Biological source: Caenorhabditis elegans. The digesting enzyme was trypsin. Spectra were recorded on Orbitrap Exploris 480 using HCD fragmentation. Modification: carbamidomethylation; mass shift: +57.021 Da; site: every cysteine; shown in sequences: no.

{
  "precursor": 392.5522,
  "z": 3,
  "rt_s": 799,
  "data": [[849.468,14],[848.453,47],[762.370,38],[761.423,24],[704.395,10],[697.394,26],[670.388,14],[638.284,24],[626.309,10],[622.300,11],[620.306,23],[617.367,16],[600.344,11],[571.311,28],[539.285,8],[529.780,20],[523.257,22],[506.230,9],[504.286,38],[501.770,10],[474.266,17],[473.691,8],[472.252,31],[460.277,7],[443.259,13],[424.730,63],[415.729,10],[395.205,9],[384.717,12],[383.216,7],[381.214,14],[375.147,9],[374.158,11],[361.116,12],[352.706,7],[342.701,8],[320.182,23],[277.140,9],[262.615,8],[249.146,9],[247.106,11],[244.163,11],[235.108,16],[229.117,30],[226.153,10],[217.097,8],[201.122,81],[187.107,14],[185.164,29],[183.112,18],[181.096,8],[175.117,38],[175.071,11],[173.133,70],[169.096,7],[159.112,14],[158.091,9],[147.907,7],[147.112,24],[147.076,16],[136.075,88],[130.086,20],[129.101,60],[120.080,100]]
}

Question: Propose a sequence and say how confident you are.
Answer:
- VEVSGSLSNRK 0.99

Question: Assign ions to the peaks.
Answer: y1+ = 147.11; y4+ = 504.29; y5+ = 617.37; y6+ = 704.40; y6++ = 352.71; y7+ = 761.42; y7++ = 381.21; y8+ = 848.45; y8++ = 424.73; y9++ = 474.27; b2+ = 229.12; y1-H2O+ = 129.10; y1-NH3+ = 130.09; y5-NH3+ = 600.34; y8-H2O++ = 415.73; y10-H2O++ = 529.78; a2+ = 201.12

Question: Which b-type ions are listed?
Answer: b2.

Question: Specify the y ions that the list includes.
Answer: y1, y4, y5, y6, y7, y8 and y9.

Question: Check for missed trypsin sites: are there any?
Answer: Missed cleavage count: 1; located after R10.